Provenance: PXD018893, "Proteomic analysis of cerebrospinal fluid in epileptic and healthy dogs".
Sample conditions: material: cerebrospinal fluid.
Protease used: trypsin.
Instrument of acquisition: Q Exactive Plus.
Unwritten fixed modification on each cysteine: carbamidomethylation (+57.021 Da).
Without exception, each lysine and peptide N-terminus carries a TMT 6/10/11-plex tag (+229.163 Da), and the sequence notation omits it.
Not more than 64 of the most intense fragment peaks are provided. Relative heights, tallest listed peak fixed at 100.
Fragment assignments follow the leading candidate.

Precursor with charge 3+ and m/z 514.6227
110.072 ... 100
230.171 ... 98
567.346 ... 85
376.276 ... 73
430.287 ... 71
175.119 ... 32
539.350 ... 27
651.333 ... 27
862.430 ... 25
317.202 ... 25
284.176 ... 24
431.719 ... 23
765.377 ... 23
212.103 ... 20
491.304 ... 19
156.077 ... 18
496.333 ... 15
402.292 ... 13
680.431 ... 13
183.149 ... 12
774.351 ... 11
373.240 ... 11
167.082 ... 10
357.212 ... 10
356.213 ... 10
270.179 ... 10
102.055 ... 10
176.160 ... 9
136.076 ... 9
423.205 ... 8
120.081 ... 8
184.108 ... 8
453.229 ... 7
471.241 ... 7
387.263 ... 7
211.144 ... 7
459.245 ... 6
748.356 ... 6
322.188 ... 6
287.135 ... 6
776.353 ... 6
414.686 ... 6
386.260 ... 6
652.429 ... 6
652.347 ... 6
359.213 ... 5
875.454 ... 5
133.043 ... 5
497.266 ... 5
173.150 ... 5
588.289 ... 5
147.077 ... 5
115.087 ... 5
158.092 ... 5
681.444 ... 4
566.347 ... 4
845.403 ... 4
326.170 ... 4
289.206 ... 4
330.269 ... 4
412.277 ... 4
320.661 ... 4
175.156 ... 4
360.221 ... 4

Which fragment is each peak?
y1 +K = 376.276, y2 +D = 491.304, y3 +C = 651.333, y3(2+) = 326.170, y4 +N = 765.377, y5 +P = 862.430, y5(2+) = 431.719, b1 +S = 317.202, b2 +L = 430.287, b3 +H = 567.346, b3(2+) = 284.176, b4 +I = 680.431, y4-NH3 = 748.356, y5-NH3 = 845.403, y5-NH3(2+) = 423.205, b2-H2O = 412.277, a1 = 289.206, a2 = 402.292, a3 = 539.350, IP-CO internal = 183.149, PN-CO internal = 184.108, IP internal = 211.144, PN internal = 212.103, imm. H = 110.072, imm. C(cam) = 133.043, whole tag = 230.171

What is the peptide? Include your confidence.
SLHIPNCDK
Estimated confidence: 99%
Alternative assignments: none close

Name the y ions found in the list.
y1, y2, y3, y4 and y5.

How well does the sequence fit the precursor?
Calculated m/z 514.6219 implies an error of +1.6 ppm.

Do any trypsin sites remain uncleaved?
It has none.